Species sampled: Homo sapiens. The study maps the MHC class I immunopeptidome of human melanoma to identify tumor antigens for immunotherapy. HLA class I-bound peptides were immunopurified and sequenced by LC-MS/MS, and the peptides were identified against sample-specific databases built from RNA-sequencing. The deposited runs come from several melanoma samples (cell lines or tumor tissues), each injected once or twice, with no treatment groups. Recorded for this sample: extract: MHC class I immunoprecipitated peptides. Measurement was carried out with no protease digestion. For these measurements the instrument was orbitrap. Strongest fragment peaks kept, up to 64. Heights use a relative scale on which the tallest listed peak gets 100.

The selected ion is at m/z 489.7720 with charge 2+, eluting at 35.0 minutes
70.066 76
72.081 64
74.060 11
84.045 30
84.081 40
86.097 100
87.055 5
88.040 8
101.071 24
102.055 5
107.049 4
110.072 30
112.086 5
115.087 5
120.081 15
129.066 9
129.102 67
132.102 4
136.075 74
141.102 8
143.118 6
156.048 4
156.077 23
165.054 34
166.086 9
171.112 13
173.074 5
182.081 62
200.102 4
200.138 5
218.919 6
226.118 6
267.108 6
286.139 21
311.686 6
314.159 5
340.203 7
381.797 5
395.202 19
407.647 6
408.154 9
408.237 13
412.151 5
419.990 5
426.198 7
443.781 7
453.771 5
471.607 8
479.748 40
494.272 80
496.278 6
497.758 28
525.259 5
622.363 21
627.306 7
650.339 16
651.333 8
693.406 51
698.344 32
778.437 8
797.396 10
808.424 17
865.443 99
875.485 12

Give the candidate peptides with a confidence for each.
IGDAKVGRY [confident]

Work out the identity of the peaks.
72.081 -> Imm-V; 84.081 -> Imm-K-NH3; 86.097 -> Imm-L/I; 88.040 -> Imm-D; 112.086 -> Imm-R-NH3; 136.075 -> Imm-Y; 143.118 -> a2; 171.112 -> b2; 182.081 -> y1; 200.138 -> internal-AK; 286.139 -> b3; 311.686 -> y5(2+); 395.202 -> y3; 494.272 -> y4; 622.363 -> y5; 693.406 -> y6; 808.424 -> y7; 865.443 -> y8